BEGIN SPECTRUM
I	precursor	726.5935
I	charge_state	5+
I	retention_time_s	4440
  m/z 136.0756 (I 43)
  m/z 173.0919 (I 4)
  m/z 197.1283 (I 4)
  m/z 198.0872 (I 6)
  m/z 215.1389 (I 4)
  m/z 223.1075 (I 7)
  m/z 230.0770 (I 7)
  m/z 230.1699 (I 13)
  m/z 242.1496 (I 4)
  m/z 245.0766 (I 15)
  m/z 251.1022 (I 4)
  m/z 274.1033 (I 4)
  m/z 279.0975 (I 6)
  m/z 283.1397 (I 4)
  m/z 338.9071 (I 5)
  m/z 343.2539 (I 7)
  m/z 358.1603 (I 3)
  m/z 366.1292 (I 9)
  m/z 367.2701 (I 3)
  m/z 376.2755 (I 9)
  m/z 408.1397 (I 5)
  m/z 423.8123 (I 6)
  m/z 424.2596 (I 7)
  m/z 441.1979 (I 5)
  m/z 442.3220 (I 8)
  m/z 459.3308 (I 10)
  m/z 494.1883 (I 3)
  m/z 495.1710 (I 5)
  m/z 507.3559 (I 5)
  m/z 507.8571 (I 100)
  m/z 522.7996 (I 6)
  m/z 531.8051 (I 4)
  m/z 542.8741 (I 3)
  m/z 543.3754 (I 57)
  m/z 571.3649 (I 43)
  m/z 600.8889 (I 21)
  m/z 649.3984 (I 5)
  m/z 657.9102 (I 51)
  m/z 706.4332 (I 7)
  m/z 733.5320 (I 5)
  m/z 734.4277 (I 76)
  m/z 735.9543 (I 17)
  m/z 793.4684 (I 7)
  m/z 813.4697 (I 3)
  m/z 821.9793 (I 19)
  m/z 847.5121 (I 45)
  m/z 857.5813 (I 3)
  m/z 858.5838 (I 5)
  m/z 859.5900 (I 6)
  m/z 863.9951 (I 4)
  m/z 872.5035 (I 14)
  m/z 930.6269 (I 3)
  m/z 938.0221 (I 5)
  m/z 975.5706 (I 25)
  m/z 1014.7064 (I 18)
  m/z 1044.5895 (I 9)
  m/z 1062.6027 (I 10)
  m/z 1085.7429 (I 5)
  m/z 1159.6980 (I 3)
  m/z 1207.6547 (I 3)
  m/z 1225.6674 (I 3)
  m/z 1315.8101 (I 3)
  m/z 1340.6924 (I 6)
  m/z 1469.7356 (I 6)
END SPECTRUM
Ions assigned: imm(Y) 136.0756, internal TA 173.0919, internal IT-H2O 197.1283, internal IT 215.1389, internal SY-CO 223.1075, internal ND 230.0770, cleaved tag 230.1699, internal LQ 242.1496, internal DE 245.0766, internal SY 251.1022, internal TGD 274.1033, internal YD 279.0975, y5(3+) 338.9071, b1 343.2539, internal DEI 358.1603, internal SYD 366.1292, y2(2+) 367.2701, y1 376.2755, internal YDE 408.1397, y3(2+) 423.8123, b2 442.3220, y4(2+) 459.3308, internal QSYD 494.1883, internal SYDE 495.1710, y5(2+) 507.8571, y6(2+) 543.3754, b3 571.3649, y7(2+) 600.8889, y8-NH3(2+) 649.3984, y8(2+) 657.9102, a4 706.4332, y2 733.5320, b4 734.4277, y10(2+) 735.9543, y11(2+) 793.4684, y12-NH3(2+) 813.4697, y12(2+) 821.9793, b5 847.5121, y13-NH3(2+) 863.9951, y13(2+) 872.5035, y14(2+) 938.0221, b6 975.5706, y5 1014.7064, b7-H2O 1044.5895, b7 1062.6027, y6 1085.7429, b8-H2O 1207.6547, b8 1225.6674, b9 1340.6924, b10 1469.7356
Putative IDs:
  [+229.1629]-IVEYLQSYDEITAMTGDGVNDAPALK[+229.1629]K[+229.1629]: 99%
Elemental formula: C153[13C]12H265N34[15N]3O51S | Theoretical neutral mass: 3627.9315 Da | Error: -0.1 ppm | Share of listed intensity explained: 92% | Backbone bonds with an ion: 23 of 26 | Taxon: Mus musculus | Precursor neutral mass: 3627.931 Da

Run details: The sample was taken from Mus musculus. The sample: strain: C57BL/6N; sex: male and female mixed in TMT set. Cleavage enzyme: trypsin. Precursors were fragmented using HCD; instrument: Orbitrap Exploris 240.